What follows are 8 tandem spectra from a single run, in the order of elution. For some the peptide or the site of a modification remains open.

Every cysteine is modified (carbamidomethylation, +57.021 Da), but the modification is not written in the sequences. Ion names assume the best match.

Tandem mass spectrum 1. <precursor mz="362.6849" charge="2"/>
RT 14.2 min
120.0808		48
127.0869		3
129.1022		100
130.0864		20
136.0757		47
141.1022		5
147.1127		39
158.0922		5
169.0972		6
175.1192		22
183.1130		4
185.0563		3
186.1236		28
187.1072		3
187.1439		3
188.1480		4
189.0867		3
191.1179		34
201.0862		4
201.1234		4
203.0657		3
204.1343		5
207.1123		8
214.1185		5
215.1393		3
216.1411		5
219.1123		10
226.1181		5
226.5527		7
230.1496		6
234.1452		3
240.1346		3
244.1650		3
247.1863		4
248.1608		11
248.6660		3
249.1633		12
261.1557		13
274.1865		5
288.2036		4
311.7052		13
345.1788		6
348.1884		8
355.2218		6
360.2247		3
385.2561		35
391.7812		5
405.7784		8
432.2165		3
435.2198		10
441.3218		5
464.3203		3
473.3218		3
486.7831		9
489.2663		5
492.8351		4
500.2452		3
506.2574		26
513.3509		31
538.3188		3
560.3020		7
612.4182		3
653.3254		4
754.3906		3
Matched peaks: y1+ 147.1127, y2+ 204.1343, y3+ 261.1557, y4+ 348.1884, y5+ 435.2198, y6+ 506.2574, y7+ 653.3254, b2+ 219.1123, y1-H2O+ 129.1022, y1-NH3+ 130.0864, y2-H2O+ 186.1236, y2-NH3+ 187.1072, a2+ 191.1179, F immonium 120.0808
Possible identities:
#1 AFASSGGK	almost certain, 98%

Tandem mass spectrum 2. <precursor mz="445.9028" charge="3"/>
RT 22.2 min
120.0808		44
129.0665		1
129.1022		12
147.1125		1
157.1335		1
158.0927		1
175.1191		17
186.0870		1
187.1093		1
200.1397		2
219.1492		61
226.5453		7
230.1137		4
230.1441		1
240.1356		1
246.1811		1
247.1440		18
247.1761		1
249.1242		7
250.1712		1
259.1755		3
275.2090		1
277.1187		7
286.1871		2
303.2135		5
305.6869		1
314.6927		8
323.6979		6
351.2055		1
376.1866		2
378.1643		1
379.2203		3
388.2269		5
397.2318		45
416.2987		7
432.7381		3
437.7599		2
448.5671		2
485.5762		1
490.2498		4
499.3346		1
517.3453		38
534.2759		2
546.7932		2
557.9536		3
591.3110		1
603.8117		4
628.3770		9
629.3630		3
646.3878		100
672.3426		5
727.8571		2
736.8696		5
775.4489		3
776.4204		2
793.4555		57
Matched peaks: no ion series assigned
Possible identities: unknown
Part of the spectrum fits: VFETIKR, 2+, precursor 446.77. Ions: y1+ 175.1191, b2+ 247.1440, y2+ 303.2135, b3+ 376.1866, y3+ 416.2987, y4+ 517.3453, y5+ 646.3878, y6+ 793.4555

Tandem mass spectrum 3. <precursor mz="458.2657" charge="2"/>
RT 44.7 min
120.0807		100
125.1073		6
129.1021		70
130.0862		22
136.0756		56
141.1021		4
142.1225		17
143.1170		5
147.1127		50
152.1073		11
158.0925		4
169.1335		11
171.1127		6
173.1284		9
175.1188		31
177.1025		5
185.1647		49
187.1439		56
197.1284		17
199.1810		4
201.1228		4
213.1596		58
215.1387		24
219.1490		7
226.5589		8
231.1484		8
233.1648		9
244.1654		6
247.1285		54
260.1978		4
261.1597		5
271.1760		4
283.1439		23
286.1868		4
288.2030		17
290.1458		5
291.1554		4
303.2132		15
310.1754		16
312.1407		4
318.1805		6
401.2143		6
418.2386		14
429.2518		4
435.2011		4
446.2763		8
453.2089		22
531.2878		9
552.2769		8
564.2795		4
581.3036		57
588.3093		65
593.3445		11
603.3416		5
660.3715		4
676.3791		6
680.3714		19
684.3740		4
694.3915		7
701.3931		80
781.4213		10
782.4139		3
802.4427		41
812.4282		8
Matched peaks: y1+ 175.1188, y2+ 288.2030, y4+ 531.2878, y6+ 701.3931, y7+ 802.4427, b2+ 215.1387, y1-NH3+ 158.0925, y2-NH3+ 271.1760, b2-H2O+ 197.1284, a2+ 187.1439, a3+ 244.1654
Possible identities:
#1 ITGINEIR	more likely than not, 70%
#2 ITIGNEIR	less likely, 10%
#3 something else	less likely, 20%
Likely interfering peptide: KFLGFTVYDRK, 3+, precursor 458.59. Ions: y1+ 147.1127, y2+ 303.2132, y3+ 418.2386, b4+ 446.2763, y4+ 581.3036, b5+ 593.3445, y5+ 680.3714, b6+ 694.3915, y6+ 781.4213

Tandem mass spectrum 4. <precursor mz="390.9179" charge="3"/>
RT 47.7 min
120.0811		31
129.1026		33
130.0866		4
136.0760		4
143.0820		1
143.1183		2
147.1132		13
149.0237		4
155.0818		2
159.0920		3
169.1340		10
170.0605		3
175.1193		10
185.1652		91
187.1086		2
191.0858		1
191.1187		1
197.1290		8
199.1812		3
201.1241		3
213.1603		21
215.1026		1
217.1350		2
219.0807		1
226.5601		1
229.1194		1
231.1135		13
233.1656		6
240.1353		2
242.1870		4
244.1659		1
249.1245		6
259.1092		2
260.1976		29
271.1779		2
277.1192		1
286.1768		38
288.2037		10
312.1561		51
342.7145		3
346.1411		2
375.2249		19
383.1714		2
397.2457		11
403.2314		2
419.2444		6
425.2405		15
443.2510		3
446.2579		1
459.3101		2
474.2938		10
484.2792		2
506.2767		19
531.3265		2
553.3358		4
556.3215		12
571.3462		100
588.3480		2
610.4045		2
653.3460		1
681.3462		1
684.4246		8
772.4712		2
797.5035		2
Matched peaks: y1+ 147.1132, y2+ 260.1976, y5++ 244.1659, b2+ 229.1194, b4+ 443.2510, b5+ 571.3462, b5++ 286.1768, b6+ 684.4246, y1-H2O+ 129.1026, y1-NH3+ 130.0866, y2-H2O+ 242.1870, b4-H2O+ 425.2405, b5-H2O+ 553.3358, a2+ 201.1241
Possible identities:
#1 LDITKLLGGLK	about even, 40%
#2 something else	about even, 60%

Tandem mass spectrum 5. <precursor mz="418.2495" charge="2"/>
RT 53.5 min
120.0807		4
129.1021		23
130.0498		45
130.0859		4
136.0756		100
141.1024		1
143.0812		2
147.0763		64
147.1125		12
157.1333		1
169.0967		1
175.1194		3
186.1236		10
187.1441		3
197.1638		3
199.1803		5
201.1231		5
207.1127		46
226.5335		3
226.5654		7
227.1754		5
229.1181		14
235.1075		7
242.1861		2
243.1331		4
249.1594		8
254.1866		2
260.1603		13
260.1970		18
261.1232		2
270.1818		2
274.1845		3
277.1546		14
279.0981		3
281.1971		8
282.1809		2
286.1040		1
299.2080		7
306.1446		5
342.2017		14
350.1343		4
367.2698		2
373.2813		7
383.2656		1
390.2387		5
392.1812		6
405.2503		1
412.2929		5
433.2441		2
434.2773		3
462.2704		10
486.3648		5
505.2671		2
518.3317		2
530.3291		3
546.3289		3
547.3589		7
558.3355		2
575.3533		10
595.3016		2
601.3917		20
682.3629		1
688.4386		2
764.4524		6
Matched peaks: y1+ 147.1125, y2+ 260.1970, y3+ 373.2813, y4+ 486.3648, y5+ 601.3917, y6+ 764.4524, b2+ 235.1075, b3+ 350.1343, y1-H2O+ 129.1021, y1-NH3+ 130.0859, y2-H2O+ 242.1861, a2+ 207.1127, internal-DII 342.2017, internal-YDI 392.1812, internal-YDII 505.2671, Y immonium 136.0756
Possible identities:
#1 AYDIILK	highly likely, 95%

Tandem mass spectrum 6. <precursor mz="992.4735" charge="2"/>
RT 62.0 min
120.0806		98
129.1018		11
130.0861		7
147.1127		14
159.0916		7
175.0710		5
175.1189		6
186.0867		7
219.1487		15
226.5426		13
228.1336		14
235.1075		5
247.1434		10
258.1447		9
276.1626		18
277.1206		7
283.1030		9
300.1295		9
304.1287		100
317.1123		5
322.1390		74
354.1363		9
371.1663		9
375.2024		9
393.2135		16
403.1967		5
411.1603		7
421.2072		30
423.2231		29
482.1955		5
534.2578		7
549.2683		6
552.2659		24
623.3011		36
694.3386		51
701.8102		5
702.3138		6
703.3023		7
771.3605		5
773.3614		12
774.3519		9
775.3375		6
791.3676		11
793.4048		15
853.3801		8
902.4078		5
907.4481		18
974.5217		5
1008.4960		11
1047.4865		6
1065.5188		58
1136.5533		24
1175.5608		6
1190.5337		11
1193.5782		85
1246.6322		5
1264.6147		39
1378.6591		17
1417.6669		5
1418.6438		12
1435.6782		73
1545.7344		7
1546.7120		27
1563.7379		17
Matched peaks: no ion series assigned
Possible identities: unassigned

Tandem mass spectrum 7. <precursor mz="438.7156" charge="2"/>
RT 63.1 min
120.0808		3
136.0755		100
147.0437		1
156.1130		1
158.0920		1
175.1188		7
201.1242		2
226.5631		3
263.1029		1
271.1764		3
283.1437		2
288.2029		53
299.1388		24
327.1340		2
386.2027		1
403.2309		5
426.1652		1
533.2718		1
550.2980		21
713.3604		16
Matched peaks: no ion series assigned
Possible identities: no confident match

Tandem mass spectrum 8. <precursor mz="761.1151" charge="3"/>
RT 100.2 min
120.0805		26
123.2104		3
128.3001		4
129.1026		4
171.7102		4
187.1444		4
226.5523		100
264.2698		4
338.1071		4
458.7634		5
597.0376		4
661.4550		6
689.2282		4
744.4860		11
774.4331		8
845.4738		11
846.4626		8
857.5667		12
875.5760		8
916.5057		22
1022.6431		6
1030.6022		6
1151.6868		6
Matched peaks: no ion series assigned
Possible identities: no reliable match

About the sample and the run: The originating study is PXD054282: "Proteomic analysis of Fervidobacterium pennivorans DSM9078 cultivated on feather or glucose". Sample organism: Fervidobacterium pennivorans DSM 9078. Sample conditions: strain: DSM 9078; genome: CP003260. enzyme=trypsin. Mass spectrometer used: Orbitrap Exploris 480.